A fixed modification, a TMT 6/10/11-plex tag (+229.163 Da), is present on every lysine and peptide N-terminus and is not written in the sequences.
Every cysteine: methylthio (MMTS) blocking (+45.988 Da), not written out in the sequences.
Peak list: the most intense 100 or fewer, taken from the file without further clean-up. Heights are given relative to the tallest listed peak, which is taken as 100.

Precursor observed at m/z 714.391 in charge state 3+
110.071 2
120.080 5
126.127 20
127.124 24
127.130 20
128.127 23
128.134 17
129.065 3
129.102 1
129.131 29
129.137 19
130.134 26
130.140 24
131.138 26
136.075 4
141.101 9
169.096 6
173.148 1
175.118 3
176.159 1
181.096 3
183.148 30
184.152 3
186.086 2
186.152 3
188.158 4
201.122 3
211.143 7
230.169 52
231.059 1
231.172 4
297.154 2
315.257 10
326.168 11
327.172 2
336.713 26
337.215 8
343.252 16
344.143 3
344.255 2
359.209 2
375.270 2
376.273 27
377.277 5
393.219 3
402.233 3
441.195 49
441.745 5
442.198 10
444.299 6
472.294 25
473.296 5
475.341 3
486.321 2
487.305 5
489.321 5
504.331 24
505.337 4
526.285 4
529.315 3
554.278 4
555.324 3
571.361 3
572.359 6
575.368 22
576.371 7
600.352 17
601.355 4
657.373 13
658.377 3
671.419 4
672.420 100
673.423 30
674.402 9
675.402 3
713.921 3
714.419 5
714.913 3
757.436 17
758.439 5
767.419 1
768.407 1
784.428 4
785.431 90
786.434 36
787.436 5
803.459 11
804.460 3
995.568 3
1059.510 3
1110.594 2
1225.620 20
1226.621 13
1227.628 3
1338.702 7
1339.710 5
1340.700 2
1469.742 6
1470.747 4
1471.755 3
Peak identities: 376.27 -> y1 +K, 504.33 -> y2 +Q, 575.37 -> y3 +A, 672.42 -> y4 +P, 336.71 -> y4++, 803.46 -> y5 +M, 402.23 -> y5++, 343.25 -> b1 +L, 472.29 -> b2 +E, 600.35 -> b3 +Q, 657.37 -> b4 +G, 785.43 -> b5 +Q, 995.57 -> b7 +PI, 1110.59 -> b8 +D, 1225.62 -> b9 +D, 1338.70 -> b10 +L, 1469.74 -> b11 +M, 486.32 -> y2-H2O, 487.31 -> y2-NH3, 767.42 -> b5-H2O, 768.41 -> b5-NH3, 315.26 -> a1, 444.30 -> a2, 572.36 -> a3, 757.44 -> a5, 141.10 -> internal PA-CO, 169.10 -> internal PA, 183.15 -> internal PI-CO, 186.09 -> internal QG, 211.14 -> internal PI, 231.06 -> internal DD, 297.15 -> internal PAQ, 326.17 -> internal PID, 344.14 -> internal IDD, 441.20 -> internal PIDD, 554.28 -> internal PIDDL, 230.17 -> cleaved tag, 126.13 -> reporter, 127.12 -> reporter, 127.13 -> reporter, 128.13 -> reporter, 128.13 -> reporter, 129.13 -> reporter, 129.14 -> reporter, 130.13 -> reporter, 130.14 -> reporter, 131.14 -> reporter, 184.15 -> internal PI-CO 13C, 231.17 -> cleaved tag 13C, 327.17 -> internal PID 13C, 337.22 -> y4++ 13C, 344.26 -> b1 13C, 377.28 -> y1 13C, 442.20 -> internal PIDD 13C, 473.30 -> b2 13C, 505.34 -> y2 13C, 576.37 -> y3 13C, 601.36 -> b3 13C, 658.38 -> b4 13C, 673.42 -> y4 13C, 758.44 -> a5 13C, 786.43 -> b5 13C, 787.44 -> b5 13C2, 804.46 -> y5 13C, 1226.62 -> b9 13C, 1227.63 -> b9 13C2, 1339.71 -> b10 13C, 1470.75 -> b11 13C, 1471.76 -> b11 13C2
Rank 1: LEQGQPIDDLMPAQK (99%)
PTMs: only the fixed ones
Monoisotopic mass: 2140.1604 Da
Explained intensity: 91%
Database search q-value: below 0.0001
Protein match: Creatine kinase B-type (Ckb, P07335)
Position in protein: 367-381
Taxon: Rattus norvegicus

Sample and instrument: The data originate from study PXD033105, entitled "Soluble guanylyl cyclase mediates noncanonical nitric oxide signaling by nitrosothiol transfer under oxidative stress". Species in the dataset: Mus musculus and Rattus norvegicus. Protease used: trypsin. These spectra were measured on Q Exactive HF.